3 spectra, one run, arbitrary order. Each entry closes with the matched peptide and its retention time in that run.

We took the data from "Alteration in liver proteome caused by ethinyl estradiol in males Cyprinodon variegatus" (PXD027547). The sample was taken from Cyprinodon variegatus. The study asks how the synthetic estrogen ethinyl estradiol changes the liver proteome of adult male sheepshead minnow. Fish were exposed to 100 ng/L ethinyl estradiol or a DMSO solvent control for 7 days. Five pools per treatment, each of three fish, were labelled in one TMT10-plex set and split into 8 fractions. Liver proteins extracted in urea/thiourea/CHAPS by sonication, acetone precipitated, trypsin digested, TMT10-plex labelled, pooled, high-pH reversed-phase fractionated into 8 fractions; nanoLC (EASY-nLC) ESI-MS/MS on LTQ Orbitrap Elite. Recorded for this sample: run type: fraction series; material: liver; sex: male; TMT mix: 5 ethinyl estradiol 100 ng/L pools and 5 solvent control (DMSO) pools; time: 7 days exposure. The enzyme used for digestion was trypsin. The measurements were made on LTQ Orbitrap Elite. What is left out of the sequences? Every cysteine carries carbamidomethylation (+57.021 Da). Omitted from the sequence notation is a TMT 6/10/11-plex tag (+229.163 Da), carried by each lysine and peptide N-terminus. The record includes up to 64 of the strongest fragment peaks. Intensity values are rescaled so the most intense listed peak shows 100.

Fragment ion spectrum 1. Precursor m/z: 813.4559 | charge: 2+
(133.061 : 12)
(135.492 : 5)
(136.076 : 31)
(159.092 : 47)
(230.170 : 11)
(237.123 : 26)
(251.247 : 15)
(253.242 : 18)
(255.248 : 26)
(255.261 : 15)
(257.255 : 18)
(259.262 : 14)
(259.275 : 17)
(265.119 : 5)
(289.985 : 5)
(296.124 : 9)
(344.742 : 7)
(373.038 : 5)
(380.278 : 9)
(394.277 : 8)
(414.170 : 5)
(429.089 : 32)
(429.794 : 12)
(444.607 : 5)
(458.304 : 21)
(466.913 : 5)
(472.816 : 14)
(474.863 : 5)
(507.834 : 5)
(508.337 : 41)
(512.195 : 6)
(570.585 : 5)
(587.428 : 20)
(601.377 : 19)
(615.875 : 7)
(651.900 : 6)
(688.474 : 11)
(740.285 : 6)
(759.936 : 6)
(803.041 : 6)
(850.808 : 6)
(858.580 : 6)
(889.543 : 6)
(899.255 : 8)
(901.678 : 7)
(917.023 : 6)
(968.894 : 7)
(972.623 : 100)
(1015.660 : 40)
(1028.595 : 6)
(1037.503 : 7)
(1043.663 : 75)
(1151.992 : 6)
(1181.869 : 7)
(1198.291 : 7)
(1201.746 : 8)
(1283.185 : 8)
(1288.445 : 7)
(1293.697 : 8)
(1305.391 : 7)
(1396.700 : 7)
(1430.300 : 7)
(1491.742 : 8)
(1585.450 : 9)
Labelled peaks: y1 (133.061), y2 (296.124), b1 (587.428), b2 (688.474), b4 (858.580), b5++ (458.304), b6 (972.623), b7 (1043.663), a7 (1015.660), imm. Y (136.076), imm. W (159.092), whole tag (230.170)
Match: KTVAGGAWTYN
Reliability: almost certain
Elution time: 96.2 minutes

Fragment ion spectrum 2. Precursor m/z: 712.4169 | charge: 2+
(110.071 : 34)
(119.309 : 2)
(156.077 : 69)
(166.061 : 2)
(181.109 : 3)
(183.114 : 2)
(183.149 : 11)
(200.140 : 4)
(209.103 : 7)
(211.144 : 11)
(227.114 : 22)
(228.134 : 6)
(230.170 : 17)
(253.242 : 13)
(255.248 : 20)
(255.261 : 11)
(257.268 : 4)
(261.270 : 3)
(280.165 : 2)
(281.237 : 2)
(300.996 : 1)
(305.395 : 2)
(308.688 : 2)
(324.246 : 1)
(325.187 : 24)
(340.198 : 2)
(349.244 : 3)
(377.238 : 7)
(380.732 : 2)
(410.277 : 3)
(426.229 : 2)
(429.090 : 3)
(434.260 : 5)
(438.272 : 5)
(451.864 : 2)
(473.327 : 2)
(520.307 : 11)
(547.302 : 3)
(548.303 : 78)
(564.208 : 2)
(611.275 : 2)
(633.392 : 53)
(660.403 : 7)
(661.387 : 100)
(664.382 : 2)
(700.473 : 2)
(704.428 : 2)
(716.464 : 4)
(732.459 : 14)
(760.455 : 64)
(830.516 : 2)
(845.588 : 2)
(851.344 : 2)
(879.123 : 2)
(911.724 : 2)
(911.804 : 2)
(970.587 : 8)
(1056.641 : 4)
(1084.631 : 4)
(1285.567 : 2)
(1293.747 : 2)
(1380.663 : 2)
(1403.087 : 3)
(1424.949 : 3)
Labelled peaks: y1 (156.077), y2 (227.114), y3 (340.198), y6 (664.382), b1 (377.238), b2 (434.260), b3 (548.303), b4 (661.387), b5 (760.455), b7 (970.587), b8 (1084.631), y2-H2O (209.103), a1 (349.244), a3 (520.307), a4 (633.392), a5 (732.459), a8 (1056.641), internal PL-CO (183.149), internal NI-CO (200.140), internal PL (211.144), internal NI (228.134), internal PLN (325.187), internal PLNL (438.272), imm. H (110.071), whole tag (230.170)
Match: FGNIVPLNLAH
Reliability: almost certain
Elution time: 149.5 minutes

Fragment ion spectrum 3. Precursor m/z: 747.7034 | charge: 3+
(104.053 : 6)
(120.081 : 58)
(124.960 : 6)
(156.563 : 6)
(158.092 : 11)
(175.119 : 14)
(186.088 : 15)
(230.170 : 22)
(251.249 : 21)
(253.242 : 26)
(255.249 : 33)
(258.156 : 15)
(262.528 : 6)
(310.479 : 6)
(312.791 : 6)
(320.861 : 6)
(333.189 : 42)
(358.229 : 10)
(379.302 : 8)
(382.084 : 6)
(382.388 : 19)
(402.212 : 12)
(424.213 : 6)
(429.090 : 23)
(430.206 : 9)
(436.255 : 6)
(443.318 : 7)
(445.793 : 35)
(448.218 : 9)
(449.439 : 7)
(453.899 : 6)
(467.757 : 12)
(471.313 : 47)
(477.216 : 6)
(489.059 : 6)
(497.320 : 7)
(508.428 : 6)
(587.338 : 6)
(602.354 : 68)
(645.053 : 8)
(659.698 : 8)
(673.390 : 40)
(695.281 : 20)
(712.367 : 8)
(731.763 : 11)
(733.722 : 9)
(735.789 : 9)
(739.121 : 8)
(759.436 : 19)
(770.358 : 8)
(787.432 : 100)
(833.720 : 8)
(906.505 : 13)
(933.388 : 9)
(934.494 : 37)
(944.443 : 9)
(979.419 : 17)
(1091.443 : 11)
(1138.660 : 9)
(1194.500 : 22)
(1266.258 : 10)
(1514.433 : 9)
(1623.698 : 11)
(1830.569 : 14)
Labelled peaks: y1 (175.119), y3 (333.189), y4 (448.218), y6 (695.281), y9 (979.419), b2 (358.229), b3 (471.313), b4 (602.354), b5 (673.390), b6 (787.432), b7 (934.494), y1-NH3 (158.092), y2-H2O (258.156), y4-H2O (430.206), a3 (443.318), a6 (759.436), a7 (906.505), internal AN (186.088), imm. M (104.053), imm. F (120.081), whole tag (230.170)
Match: GALMANFLSQGQVCSN[+0.9840]GTR
Reliability: almost certain
Elution time: 143.5 minutes